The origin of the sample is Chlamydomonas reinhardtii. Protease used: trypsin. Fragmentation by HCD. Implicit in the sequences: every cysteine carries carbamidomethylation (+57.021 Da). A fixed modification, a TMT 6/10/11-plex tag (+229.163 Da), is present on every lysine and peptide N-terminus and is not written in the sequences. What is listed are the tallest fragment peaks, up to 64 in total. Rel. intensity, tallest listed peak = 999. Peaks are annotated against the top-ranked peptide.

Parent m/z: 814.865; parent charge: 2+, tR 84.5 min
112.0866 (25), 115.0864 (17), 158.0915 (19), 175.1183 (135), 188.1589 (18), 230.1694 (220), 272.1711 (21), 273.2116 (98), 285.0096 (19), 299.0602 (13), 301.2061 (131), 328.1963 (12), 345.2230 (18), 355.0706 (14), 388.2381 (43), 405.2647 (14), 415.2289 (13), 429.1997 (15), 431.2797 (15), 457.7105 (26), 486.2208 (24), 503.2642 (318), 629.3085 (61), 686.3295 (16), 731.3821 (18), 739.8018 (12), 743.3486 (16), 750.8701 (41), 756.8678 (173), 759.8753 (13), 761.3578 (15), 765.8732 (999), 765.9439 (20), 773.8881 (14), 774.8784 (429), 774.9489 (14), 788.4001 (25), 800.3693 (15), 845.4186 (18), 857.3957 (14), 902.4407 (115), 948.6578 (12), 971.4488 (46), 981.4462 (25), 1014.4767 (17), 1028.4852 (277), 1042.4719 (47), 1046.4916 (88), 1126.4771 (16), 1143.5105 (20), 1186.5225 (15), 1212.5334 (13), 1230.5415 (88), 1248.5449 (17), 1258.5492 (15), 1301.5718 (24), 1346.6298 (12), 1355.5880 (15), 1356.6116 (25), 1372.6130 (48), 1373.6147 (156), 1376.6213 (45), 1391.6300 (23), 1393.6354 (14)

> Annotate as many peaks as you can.
112.0866 imm. R-NH3, 158.0915 y1-NH3, 175.1183 y1, 230.1694 whole tag, 273.2116 a1, 301.2061 b1, 328.1963 y3-NH3, 345.2230 y3, 388.2381 b2, 415.2289 y4-NH3, 503.2642 b3, 629.3085 b5-H3PO4, 686.3295 b6-H3PO4, 731.3821 y9, 743.3486 b7-H3PO4, 765.8732 prec-H3PO4^2, 788.4001 y10, 800.3693 b8-H3PO4, 845.4186 y11, 857.3957 b9-H3PO4, 902.4407 y12, 1028.4852 y14-H3PO4, 1042.4719 b12-H3PO4, 1143.5105 y15-H3PO4, 1186.5225 b14-H3PO4, 1230.5415 y16-H3PO4

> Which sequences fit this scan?
1. ASDGS[Phospho]GGGGGGAGSGLR | 0.99

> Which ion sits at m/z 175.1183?
The peak at m/z 175.1183 belongs to y1, i.e. the last residue (R), charge 1+.

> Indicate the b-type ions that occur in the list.
b1, b2 and b3.

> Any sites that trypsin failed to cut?
Missed sites: 0.

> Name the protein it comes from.
Uncharacterized protein (CHLRE_03g159000v5, A0A2K3DW89), residues 352 to 368.